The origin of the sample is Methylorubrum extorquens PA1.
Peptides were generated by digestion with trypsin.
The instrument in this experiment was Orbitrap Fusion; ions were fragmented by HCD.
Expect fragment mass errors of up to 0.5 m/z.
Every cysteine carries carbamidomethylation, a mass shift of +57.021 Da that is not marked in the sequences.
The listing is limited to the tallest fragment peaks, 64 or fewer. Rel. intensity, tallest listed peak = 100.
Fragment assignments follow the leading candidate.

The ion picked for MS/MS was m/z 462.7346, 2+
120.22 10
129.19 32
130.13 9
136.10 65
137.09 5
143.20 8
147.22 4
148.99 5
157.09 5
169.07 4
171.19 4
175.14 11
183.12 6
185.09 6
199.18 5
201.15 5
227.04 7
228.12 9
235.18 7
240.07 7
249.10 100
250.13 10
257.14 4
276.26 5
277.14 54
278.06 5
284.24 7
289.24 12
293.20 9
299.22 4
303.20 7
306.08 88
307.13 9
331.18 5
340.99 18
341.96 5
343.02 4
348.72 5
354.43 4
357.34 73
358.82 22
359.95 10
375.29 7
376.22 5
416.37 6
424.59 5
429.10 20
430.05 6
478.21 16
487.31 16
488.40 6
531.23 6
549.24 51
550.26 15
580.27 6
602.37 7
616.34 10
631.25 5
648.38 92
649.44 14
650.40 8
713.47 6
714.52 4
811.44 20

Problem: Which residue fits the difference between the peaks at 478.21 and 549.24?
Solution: Observed 71.03, residue mass 71.04, matched to alanine (A).

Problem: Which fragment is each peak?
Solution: {"249.10": "a2", "648.38": "y6", "306.08": "y2", "136.10": "immonium Y", "277.14": "b2", "549.24": "y5", "811.44": "y7", "478.21": "y4", "550.26": "y5 isotope", "649.44": "y6 isotope", "175.14": "y1", "531.23": "y5-H2O", "157.09": "y1-H2O", "631.25": "y6-NH3"}

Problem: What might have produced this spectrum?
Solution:
1) IYVAGDMR (99%)

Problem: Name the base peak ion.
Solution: Ion: a2. m/z: 249.10. Corresponds to the first 2 residues (IY), charge 1+, minus CO.

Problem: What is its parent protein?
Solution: Glutamate synthase subunit beta (KEC54_18005, A0AAX3WBY2), residues 438 to 445 (not unique: other genes encoding it, 1).

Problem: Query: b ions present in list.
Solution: b2.